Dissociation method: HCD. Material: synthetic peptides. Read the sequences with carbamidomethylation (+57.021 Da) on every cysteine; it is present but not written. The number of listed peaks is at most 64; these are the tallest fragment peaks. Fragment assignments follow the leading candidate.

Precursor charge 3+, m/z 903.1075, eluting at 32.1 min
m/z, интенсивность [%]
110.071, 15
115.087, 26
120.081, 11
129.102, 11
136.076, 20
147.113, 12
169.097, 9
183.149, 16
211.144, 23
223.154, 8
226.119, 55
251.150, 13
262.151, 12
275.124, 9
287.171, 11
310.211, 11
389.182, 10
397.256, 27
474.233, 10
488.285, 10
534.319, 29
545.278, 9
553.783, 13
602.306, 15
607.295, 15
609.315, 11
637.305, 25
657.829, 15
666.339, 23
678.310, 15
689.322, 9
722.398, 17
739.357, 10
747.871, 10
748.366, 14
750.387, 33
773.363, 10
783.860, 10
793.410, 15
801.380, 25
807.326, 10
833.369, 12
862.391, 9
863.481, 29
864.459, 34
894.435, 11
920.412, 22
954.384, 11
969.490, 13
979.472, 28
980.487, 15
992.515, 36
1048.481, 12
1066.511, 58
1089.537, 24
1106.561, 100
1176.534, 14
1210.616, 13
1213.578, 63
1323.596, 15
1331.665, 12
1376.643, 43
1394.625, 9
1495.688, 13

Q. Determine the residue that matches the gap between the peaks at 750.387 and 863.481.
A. Gap: 113.094 | Match: leucine or isoleucine (L/I) | Residue mass: 113.084

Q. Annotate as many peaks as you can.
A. 147.113 [y1 +K]; 397.256 [y3 +HI]; 534.319 [y4 +H]; 793.410 [y6 +CV]; 864.459 [y7 +A]; 979.472 [y8 +D]; 1066.511 [y9 +S]; 1213.578 [y10 +F]; 607.295 [y10++]; 1376.643 [y11 +Y]; 801.380 [y13++ +PQ]; 637.305 [b7]; 750.387 [b8 +I]; 863.481 [b9 +I]; 992.515 [b10 +E]; 1106.561 [b11 +N]; 553.783 [b11++]; 602.306 [b12++ +P]; 1331.665 [b13 +Q]; 666.339 [b13++]; 747.871 [b14++ +Y]; 129.102 [y1-H2O]; 1089.537 [b11-NH3]; 657.829 [b13-NH3++]; 739.357 [b14-NH3++]; 722.398 [a8]; 223.154 [int(HI-CO)]; 226.119 [int(PQ)]; 251.150 [int(HI)]; 275.124 [int(HH)]; 389.182 [int(PQY)]; 110.071 [imm. H]; 120.081 [imm. F]; 136.076 [imm. Y]; 748.366 [b14++ isotope]

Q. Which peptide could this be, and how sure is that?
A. GSGLQGHIIENPQYFSDACVHHIK - 99%

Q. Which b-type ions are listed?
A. b7, b8, b9, b10, b11, b12, b13 and b14.

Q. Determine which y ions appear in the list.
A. y1, y3, y4, y6, y7, y8, y9, y10, y11 and y13.

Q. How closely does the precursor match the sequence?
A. The mass error is +1.3 ppm, as the calculated m/z is 903.1064.

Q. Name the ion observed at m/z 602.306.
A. m/z 602.306 is identified as b12++, representing the first 12 residues (GSGLQGHIIENP), charge 2+.